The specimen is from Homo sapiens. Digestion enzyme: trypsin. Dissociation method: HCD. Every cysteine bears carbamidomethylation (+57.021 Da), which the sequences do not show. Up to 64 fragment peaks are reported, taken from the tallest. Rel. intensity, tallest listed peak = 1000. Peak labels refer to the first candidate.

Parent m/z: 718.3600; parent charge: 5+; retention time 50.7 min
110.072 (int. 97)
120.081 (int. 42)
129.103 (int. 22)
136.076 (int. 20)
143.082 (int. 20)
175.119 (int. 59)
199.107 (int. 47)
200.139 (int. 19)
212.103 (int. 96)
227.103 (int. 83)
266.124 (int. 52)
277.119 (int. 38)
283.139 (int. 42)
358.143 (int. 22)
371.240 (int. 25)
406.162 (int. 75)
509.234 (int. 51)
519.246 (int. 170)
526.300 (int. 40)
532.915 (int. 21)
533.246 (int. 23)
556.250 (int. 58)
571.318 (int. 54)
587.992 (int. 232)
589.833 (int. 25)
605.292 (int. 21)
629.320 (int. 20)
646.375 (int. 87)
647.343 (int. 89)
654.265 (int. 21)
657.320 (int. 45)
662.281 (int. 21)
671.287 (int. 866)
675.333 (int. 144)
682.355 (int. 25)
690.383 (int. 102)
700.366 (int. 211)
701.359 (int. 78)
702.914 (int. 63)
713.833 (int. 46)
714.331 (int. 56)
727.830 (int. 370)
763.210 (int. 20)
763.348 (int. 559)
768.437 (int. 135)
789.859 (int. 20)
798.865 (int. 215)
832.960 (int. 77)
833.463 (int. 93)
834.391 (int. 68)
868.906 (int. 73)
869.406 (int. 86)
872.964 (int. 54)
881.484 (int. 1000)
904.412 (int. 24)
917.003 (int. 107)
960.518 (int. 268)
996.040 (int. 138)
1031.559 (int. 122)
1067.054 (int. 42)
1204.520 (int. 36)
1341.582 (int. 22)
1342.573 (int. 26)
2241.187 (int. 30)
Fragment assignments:
ion	m/z
y1	175.119
y3	371.240
y9++	589.833
y10++	646.375
y11++	702.914
y12++	768.437
y13++	832.960
y14++	881.484
y14+++	587.992
y15++	917.003
y16++	960.518
y17++	996.040
y18++	1031.559
b2	266.124
b12	1341.582
b12++	671.287
b13++	727.830
b14++	763.348
b14+++	509.234
b15++	798.865
b15+++	532.915
b16++	834.391
y14-NH3++	872.964
b12-H2O++	662.281
b15-H2O++	789.859
b17-H2O++	868.906
b18-H2O++	904.412
AA internal	143.082
PE-CO internal	199.107
PE internal	227.103
PEM internal	358.143
imm(H)	110.072
b15+++ 13C	533.246
y13++ 13C	833.463
b17-H2O++ 13C	869.406
Top hit: HQLEREDSGSSDIAAASAPEMLIQHSLWRPVR via the M+1 peak, strong, 90%
Modified residues: none; Elemental formula: C153H244N48O50S; Calculated monoisotopic mass: 3585.7747 Da; Explained intensity: 76%; Residues whose order the peaks leave open: H1-Q2, L3-D12, Q24-R29, P30-V31